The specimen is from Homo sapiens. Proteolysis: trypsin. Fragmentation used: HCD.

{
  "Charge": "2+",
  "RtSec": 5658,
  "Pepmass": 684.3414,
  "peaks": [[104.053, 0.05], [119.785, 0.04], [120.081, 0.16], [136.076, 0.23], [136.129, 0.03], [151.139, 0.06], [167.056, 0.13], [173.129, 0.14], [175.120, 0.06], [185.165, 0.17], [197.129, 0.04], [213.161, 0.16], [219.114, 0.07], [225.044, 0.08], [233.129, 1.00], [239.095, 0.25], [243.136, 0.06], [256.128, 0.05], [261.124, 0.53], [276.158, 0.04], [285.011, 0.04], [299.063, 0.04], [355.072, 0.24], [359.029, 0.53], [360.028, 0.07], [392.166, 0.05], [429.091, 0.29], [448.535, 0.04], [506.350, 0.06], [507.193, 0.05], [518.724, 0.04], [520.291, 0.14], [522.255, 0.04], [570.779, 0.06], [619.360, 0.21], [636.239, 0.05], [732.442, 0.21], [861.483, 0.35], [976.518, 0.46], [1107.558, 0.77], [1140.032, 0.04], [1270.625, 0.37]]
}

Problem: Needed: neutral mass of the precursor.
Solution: 1366.668 Da, the result of (m/z minus 1.00728) times 2.

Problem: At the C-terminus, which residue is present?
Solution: R, that is, arginine.

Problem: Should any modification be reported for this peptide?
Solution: No modification to report.

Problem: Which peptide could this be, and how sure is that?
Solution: PYMDEIVTLMR
Match confidence: confident

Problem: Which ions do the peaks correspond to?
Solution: {"104.053": "M immonium", "136.076": "Y immonium", "175.120": "y1", "185.165": "int. IV-CO", "213.161": "int. IV", "233.129": "a2", "243.136": "int. EI", "261.124": "b2", "392.166": "b3", "507.193": "b4", "520.291": "y4", "619.360": "y5", "636.239": "b5", "732.442": "y6", "861.483": "y7", "976.518": "y8", "1107.558": "y9", "1270.625": "y10"}

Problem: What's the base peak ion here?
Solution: The m/z 233.129 peak is a2, meaning the first 2 residues (PY), charge 1+, minus CO.

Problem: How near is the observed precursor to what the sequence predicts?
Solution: The m/z should be 684.3385 in theory, so the error is +4.2 ppm.

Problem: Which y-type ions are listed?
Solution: y1, y4, y5, y6, y7, y8, y9 and y10.